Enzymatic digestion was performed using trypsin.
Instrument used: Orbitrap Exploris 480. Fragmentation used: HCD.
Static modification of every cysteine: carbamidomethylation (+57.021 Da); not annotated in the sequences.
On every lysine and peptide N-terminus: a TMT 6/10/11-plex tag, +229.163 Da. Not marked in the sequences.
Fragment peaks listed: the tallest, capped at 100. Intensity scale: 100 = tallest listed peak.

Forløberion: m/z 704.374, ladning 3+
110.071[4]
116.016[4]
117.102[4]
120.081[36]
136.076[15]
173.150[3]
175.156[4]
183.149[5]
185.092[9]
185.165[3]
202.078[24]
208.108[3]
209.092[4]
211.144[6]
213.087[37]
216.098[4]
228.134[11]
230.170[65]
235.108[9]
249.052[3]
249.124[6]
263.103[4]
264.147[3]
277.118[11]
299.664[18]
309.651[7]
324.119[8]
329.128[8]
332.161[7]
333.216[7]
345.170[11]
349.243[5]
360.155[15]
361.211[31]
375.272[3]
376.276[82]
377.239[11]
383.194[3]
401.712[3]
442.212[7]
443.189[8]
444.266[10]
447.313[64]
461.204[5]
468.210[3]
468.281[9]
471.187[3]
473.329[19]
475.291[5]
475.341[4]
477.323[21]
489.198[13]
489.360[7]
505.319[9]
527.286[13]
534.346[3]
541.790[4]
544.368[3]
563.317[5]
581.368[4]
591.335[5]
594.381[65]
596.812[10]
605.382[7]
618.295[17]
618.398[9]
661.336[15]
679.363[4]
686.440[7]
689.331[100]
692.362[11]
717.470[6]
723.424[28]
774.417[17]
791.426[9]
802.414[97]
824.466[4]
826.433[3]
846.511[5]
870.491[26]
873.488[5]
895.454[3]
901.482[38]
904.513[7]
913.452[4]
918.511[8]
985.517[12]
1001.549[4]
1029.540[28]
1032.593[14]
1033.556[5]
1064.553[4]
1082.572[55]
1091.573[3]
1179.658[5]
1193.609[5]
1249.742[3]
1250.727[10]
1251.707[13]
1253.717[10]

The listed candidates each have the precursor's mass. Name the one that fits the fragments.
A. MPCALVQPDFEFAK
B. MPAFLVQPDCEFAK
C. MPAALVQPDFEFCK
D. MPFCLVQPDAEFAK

Choice A (MPCALVQPDFEFAK).

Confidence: 0.99
Marked peaks: y(1) 376.276, y(2) 447.313, y(3) 594.381, y(4) 723.424, y(5) 870.491, y(6) 985.517, y(7) 1082.572, y(7)^2+ 541.790, b(1) 361.211, b(3) 618.295, b(4) 689.331, b(5) 802.414, b(6) 901.482, b(7) 1029.540, y(7)-18 1064.553, y(8)-17 1193.609, y(8)-18^2+ 596.812, a(1) 333.216, a(4) 661.336, a(5) 774.417, a(6) 873.488, a(7) 1001.549, internal PD-28 185.092, internal PD 213.087, internal VQ 228.134, internal DF-28 235.108, internal FE-28 249.124, internal DF 263.103, internal FE 277.118, internal PCA 329.128, internal PDF 360.155, internal PCAL 442.212, internal PDFE 489.198, imm. F 120.081, cleaved tag 230.170